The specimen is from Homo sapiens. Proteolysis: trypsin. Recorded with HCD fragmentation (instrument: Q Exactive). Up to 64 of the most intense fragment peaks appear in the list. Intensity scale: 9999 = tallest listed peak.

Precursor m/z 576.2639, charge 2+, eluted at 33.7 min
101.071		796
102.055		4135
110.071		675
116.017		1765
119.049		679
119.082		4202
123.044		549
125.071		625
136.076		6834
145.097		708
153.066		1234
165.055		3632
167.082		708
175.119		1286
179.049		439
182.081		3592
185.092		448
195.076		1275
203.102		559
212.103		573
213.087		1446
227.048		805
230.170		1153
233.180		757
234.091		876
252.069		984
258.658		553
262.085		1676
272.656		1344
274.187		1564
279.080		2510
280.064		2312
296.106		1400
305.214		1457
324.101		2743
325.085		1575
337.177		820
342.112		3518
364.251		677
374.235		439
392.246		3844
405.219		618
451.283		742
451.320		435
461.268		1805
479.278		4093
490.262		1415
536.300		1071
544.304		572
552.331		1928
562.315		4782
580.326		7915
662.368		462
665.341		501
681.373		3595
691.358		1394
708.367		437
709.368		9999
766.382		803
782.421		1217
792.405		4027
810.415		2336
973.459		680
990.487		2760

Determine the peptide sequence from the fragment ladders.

Precursor record: m/z 576.2639 | charge 2+ | neutral mass 1150.513 Da.

The b ions, taken from the N-terminus, build up from a proton (1.007):
b1 392.246: +391.239 = S with the terminal +304.21
b2 479.278: +87.032 = S
b3 580.326: +101.048 = T
b4 709.368: +129.042 = E
b5 810.415: +101.047 = T
Remainder from the last b ion to MH+ minus water: 323.09 = a mass that would fit C(+57.02) + Y

Combined: [TMTpro]-SSTET[323.09 Da]. These steps give only the mass of each gap.

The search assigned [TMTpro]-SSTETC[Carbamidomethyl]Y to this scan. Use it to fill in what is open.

323.09 Da is C[Carbamidomethyl]Y, whose residues add up to 323.094.
Calculated mass 1150.514 Da; observed 1150.513 Da.

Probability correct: 99%
Fragment annotation: 709.368 (b4), 580.326 (b3), 136.076 (immonium Y), 562.315 (b3-H2O), 102.055 (immonium E), 479.278 (b2), 792.405 (b5-H2O), 392.246 (b1), 681.373 (a4), 182.081 (y1), 342.112 (y2), 324.101 (y2-H2O), 810.415 (b5), 552.331 (a3), 461.268 (b2-H2O), 262.085 (int. TC[Carbamidomethyl]), 305.214 (whole tag), 691.358 (b4-H2O), 782.421 (a5), 234.091 (int. TC[Carbamidomethyl]-CO), 451.283 (a2), 364.251 (a1)